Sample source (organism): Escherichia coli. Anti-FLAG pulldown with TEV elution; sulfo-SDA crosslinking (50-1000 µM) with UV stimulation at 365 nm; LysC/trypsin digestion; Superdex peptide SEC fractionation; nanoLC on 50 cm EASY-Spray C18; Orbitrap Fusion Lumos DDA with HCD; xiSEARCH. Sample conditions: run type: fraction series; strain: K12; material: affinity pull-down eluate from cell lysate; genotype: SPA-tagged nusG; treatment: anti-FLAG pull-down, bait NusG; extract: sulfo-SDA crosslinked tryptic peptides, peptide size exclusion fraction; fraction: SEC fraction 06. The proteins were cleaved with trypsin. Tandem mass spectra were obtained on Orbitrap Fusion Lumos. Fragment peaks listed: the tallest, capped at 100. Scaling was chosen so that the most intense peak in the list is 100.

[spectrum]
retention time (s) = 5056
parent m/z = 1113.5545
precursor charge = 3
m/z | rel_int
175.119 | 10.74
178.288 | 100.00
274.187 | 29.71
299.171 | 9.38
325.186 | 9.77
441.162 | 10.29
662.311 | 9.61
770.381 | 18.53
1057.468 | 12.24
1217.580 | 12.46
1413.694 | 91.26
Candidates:
1. QVDDLEELDIGIQAMAAIPVGAAGEGIGESDVR, probability 0.60
Peak identities: y1 175.12, y2 274.19, y6 662.31, y13 1217.58, y15 1413.69, b9 1057.47, b4-17 441.16, internal-GIQ 299.17, internal-PVGA 325.19